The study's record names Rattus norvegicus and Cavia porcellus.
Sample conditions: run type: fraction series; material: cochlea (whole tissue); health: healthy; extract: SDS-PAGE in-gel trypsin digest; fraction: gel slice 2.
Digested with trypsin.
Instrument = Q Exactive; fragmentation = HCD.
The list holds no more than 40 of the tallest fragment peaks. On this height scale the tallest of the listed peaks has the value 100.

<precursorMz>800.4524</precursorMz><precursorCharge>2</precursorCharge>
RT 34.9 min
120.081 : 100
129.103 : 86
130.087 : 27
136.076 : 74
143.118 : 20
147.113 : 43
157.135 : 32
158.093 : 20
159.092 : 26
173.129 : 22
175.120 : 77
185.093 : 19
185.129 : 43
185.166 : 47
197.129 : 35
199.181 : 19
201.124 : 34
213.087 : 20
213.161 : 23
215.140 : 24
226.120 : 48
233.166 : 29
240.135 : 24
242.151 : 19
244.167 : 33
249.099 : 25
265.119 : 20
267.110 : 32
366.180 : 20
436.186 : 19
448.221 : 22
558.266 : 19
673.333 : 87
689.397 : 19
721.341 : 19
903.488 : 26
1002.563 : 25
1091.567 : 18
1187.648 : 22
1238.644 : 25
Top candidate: ALVEGGGILSQVAETR
How sure: likely
Not ruled out: none
Precursor neutral mass: 1598.890 Da
Fragment assignments:
157.135 → a2
158.093 → y1-NH3
175.120 → y1
185.129 → b2
903.488 → y8
1187.648 → y12